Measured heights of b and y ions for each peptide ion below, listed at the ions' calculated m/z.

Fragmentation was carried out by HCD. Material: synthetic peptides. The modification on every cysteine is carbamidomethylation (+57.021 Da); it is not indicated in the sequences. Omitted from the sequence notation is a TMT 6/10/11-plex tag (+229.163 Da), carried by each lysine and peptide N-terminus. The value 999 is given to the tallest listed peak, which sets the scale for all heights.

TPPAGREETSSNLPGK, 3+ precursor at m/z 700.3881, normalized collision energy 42
265.6786 <140> y3^2+
331.2179 <619> b1
376.2757 <220> y1
405.2452 <30> b6^2+
433.2972 <200> y2
469.7665 <10> b7^2+
530.3500 <999> y3
534.2878 <40> b8^2+
596.3605 <80> b4
643.4340 <90> y4
653.3820 <40> b5
671.8436 <20> b11^2+
728.8651 <130> b12^2+
757.4769 <20> y5
785.4072 <20> b13^2+
787.9204 <10> y13^2+
836.4468 <60> y14^2+
844.5090 <30> y6
884.9732 <250> y15^2+
931.5410 <20> y7
1032.5887 <20> y8
1456.7229 <20> b12

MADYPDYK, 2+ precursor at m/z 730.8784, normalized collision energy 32
361.2107 <120> b1
432.2478 <90> b2
539.3391 <80> y2
547.2748 <999> b3
751.4188 <40> y4
914.4821 <949> y5
922.4178 <50> b6
1029.5090 <60> y6
1100.5461 <100> y7

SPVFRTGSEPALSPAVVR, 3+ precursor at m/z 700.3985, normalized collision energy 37
175.1190 <999> y1
271.1765 <60> y5^2+
274.1874 <90> y2
317.2022 <579> b1
373.2558 <50> y3
408.7501 <170> b5^2+
414.2550 <20> b2
444.2929 <50> y4
455.2794 <120> y9^2+
459.2740 <30> b6^2+
487.7847 <20> b7^2+
513.3234 <400> b3
531.3007 <70> b8^2+
541.3456 <340> y5
595.8220 <819> b9^2+
628.3777 <350> y6
644.3484 <90> b10^2+
660.3918 <170> b4
679.8669 <480> b11^2+
720.4019 <30> y14^2+
736.4089 <300> b12^2+
741.4617 <220> y7
779.9250 <490> b13^2+
793.9361 <40> y15^2+
812.4988 <170> y8
828.4514 <50> b14^2+
863.9699 <390> b15^2+
891.9967 <370> y17^2+
909.5516 <959> y9
913.5042 <100> b16^2+
963.0383 <80> b17^2+
1038.5942 <50> y10
1125.6262 <40> y11
1182.6477 <60> y12
1283.6954 <70> y13

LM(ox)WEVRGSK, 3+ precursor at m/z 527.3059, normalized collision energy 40
232.1575 <10> y2^2+
338.7188 <60> y4^2+
343.2543 <260> b1
376.2757 <150> y1
388.2530 <999> y5^2+
452.7743 <20> y6^2+
463.3078 <110> y2
490.2897 <100> b2
520.3292 <509> y3
545.8140 <110> y7^2+
676.3690 <70> b3
805.4116 <70> b4

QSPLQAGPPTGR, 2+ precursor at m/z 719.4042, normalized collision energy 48
175.1190 <410> y1
232.1404 <170> y2
333.1881 <40> y3
358.2288 <999> b1
430.2408 <100> y4
445.2608 <739> b2
497.2774 <40> y10^2+
527.2936 <220> y5
542.3136 <50> b3
584.3151 <180> y6
655.3976 <280> b4
783.4562 <180> b5
854.4933 <70> b6
896.4948 <30> y9
911.5148 <90> b7
993.5476 <90> y10
1080.5796 <50> y11
1263.6895 <10> b11

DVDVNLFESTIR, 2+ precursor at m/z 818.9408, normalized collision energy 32
175.1190 <666> y1
345.1971 <666> b1
476.2827 <333> y4
559.2925 <999> b3
772.4039 <333> b5
885.4879 <333> b6
1078.5891 <666> y9
1292.6844 <333> y11

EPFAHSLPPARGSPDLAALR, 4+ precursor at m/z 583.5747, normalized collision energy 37
175.1190 <120> y1
359.2128 <170> b1
378.2242 <10> y7^2+
406.2186 <280> b5^2+
430.2773 <30> y4
440.9176 <40> y13^3+
449.7346 <320> b6^2+
456.2656 <60> b2
497.2753 <90> b12^3+
506.2767 <40> b7^2+
543.3613 <190> y5
553.3093 <60> y16^3+
596.9792 <20> b15^3+
603.3340 <200> b3
612.3464 <130> y12^2+
658.3621 <40> y19^3+
660.8727 <999> y13^2+
674.3711 <559> b4
717.4148 <200> y14^2+
755.4410 <30> y7
760.9308 <470> y15^2+
811.4300 <10> b5
829.4603 <50> y16^2+
864.9788 <10> y17^2+
898.4620 <10> b6
899.4945 <30> y9

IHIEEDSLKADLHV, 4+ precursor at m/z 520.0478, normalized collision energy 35
118.0863 <10> y1
240.6602 <180> b2^2+
255.1452 <290> y2
297.2023 <100> b3^2+
343.2543 <270> b1
361.7236 <270> b4^2+
368.2292 <130> y3
426.2448 <130> b5^2+
456.2792 <20> y6^2+
480.3132 <999> b2
483.2562 <20> y4
483.7583 <190> b6^2+
508.6326 <190> b9^3+
512.8213 <10> y7^2+
527.2744 <130> b7^2+
532.3117 <40> b10^3+
554.2933 <30> y5
556.3373 <60> y8^2+
570.6540 <300> b11^3+
583.8163 <10> b8^2+
593.3973 <100> b3
613.8508 <70> y9^2+
678.3721 <120> y10^2+
722.4398 <40> b4
742.8933 <150> y11^2+
762.4453 <10> b9^2+
799.4354 <20> y12^2+
851.4824 <20> b5
855.4774 <110> b11^2+
911.5512 <10> y6
912.0194 <20> b12^2+
966.5094 <30> b6
1053.5414 <10> b7

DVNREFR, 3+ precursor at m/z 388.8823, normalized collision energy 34
175.1190 <330> y1
304.1692 <50> y4^2+
322.1874 <629> y2
345.1971 <869> b1
357.7084 <230> b4^2+
361.1906 <100> y5^2+
410.7249 <999> y6^2+
422.2297 <320> b5^2+
444.2656 <300> b2
451.2299 <220> y3
495.7639 <150> b6^2+
558.3085 <120> b3

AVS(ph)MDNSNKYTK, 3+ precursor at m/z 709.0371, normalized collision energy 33
301.2073 <280> b1
376.2757 <210> y1
400.2757 <230> b2
477.3234 <150> y2
499.3260 <130> y4^2+
556.3474 <110> y5^2+
599.8635 <140> y6^2+
640.3867 <160> y3
656.8849 <999> y7^2+
714.3984 <140> y8^2+
743.3623 <20> b9^2+
779.9186 <250> y9^2+
813.3416 <80> b5
863.4178 <40> y10^2+

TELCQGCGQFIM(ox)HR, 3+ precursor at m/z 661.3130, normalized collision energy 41
175.1190 <300> y1
312.1779 <160> y2
331.2179 <130> b1
360.1865 <20> y5^2+
460.2605 <999> b2
573.3445 <699> b3
719.3657 <40> y5
733.3752 <240> b4
861.4338 <90> b5
904.4458 <20> y7
918.4553 <80> b6
1135.5073 <10> b8